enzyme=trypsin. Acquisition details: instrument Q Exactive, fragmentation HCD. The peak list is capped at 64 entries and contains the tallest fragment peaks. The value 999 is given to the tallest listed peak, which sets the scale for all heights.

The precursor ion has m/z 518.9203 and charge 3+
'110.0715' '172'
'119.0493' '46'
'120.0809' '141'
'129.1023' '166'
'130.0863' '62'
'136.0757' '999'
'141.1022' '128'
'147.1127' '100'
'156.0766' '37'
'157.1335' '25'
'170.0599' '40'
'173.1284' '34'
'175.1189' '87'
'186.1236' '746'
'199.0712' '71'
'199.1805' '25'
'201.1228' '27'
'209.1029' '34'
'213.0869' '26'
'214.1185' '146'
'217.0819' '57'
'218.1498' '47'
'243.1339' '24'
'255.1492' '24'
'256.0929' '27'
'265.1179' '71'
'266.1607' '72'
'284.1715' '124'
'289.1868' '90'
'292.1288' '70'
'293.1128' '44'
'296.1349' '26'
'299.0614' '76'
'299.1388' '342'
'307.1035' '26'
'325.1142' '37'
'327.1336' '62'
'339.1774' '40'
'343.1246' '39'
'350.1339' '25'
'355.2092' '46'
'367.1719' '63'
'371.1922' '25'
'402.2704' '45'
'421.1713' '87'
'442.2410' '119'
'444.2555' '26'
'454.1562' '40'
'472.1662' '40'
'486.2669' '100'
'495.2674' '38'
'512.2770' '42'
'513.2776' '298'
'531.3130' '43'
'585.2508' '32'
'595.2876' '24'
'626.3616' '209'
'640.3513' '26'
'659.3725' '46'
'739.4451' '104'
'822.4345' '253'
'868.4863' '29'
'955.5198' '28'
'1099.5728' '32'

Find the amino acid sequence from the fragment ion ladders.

For the precursor at m/z 518.9203 in charge state 3+, the neutral mass is 1553.739 Da.

y series | from C-terminus | start H2O + H+ (19.018):
y1 147.1127: +128.0949 = K
y2 284.1715: +137.0588 = H
y3 355.2092: +71.0377 = A
y4 442.2410: +87.0318 = S
y5 513.2776: +71.0366 = A
y6 626.3616: +113.0840 = L/I
y7 739.4451: +113.0835 = L/I
y8 868.4863: +129.0412 = E
y9 955.5198: +87.0335 = S
y11 1099.5728: +144.0530 = possibly G + S (order not shown)
The last y ion falls 455.17 short of MH+, which corresponds to a gap that this step does not resolve

Partial sequence: <455.17><144.0530>SELLASAHK. Mass does not tell L from I, so L stands for either.

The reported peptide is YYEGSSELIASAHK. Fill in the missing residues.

455.17: YYE, 455.169 by calculation
144.0530: GS, 144.053 by calculation
The peptide's calculated mass is 1553.736 Da.

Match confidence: very high, 99%
Matched peaks: 110.0715 = immonium H, 129.1023 = y(1)-H2O+, 130.0863 = y(1)-NH3+, 136.0757 = immonium Y, 147.1127 = y(1)+, 199.0712 = int(SE-H2O), 209.1029 = int(AH), 217.0819 = int(SE), 243.1339 = int(EL), 265.1179 = int(YE-CO), 266.1607 = y(2)-H2O+, 284.1715 = y(2)+, 293.1128 = int(YE), 296.1349 = int(SAH), 299.1388 = a(2)+, 327.1336 = b(2)+, 350.1339 = int(YEG), 355.2092 = y(3)+, 367.1719 = int(ASAH), 442.2410 = y(4)+, 495.2674 = y(5)-H2O+, 513.2776 = y(5)+, 626.3616 = y(6)+, 739.4451 = y(7)+, 868.4863 = y(8)+, 955.5198 = y(9)+, 1099.5728 = y(11)+